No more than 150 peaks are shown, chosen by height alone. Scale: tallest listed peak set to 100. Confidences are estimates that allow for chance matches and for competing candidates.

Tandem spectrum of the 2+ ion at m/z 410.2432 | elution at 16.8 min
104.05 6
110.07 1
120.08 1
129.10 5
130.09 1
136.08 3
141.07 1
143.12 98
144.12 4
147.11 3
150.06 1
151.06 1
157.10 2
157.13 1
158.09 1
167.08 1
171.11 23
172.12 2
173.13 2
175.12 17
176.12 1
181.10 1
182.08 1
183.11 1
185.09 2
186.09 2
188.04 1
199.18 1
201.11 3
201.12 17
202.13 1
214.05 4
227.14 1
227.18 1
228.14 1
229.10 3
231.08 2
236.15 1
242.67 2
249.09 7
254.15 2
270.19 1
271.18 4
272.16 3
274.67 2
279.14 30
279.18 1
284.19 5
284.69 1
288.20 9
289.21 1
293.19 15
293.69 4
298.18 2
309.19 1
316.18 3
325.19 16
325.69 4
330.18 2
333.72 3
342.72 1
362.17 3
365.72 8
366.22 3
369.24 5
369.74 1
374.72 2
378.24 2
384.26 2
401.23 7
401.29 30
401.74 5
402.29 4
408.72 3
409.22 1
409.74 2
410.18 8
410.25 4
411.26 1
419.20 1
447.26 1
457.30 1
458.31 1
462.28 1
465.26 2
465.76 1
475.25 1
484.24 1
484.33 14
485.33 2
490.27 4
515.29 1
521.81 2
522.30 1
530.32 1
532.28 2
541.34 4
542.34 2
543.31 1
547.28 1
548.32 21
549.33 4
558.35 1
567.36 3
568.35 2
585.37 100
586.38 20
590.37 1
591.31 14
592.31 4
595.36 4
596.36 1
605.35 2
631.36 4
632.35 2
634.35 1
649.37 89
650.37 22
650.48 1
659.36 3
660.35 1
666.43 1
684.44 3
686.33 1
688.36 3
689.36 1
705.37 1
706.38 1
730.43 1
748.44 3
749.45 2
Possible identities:
* AVTM(ox)LIR (99%)
Modifications: oxidation on M4 | Calculated mass: 818.4684 Da | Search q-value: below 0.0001 | Observed mass: 818.472 Da | Order taken from the database: none
Fragment annotation:
immonium M: 104.05
a2: 143.12
a2 iso1: 144.12
y1-NH3: 158.09
b2: 171.11
b2 iso1: 172.12
int. VT-CO: 173.13
y1: 175.12
y1 iso1: 176.12
int. VT-H2O: 183.11
int. LI-CO: 199.18
int. VT: 201.12
int. VT iso1: 202.13
int. LI: 227.18
int. TM(ox)-H2O: 231.08
y4-CH4SO 2+: 242.67
int. TM(ox): 249.09
b3-H2O: 254.15
y2-NH3: 271.18
b3: 272.16
y4 2+: 274.67
y2: 288.20
y2 iso1: 289.21
y5-CH4SO 2+: 293.19
y5-CH4SO 2+ iso1: 293.69
y5-H2O 2+: 316.18
y5 2+: 325.19
y5 2+ iso1: 325.69
y6-CH4SO 2+: 342.72
int. TM(ox)L: 362.17
y6-H2O 2+: 365.72
y6-H2O 2+ iso1: 366.22
y6 2+: 374.72
prec-CH4SO 2+: 378.24
y3-NH3: 384.26
prec-H2O 2+: 401.23
y3: 401.29
prec-H2O 2+ iso1: 401.74
y3 iso1: 402.29
b4: 419.20
y4-CH4SO: 484.33
y4-CH4SO iso1: 485.33
y4-H2O: 530.32
b5: 532.28
y4: 548.32
y4 iso1: 549.33
y5-CH4SO: 585.37
y5-CH4SO iso1: 586.38
y5-H2O: 631.36
y5: 649.37
y5 iso1: 650.37
y6-CH4SO: 684.44
y6-H2O: 730.43
y6: 748.44

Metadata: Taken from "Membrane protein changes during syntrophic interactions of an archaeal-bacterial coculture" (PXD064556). Species in the dataset: Nitratidesulfovibrio vulgaris str. Hildenborough and Methanococcus maripaludis S2. The sample: material: whole cells; medium: CCMA medium, anaerobic, 37 °C; time: stationary phase. For digestion, trypsin was used. Run on Orbitrap Exploris 480, fragmented with HCD.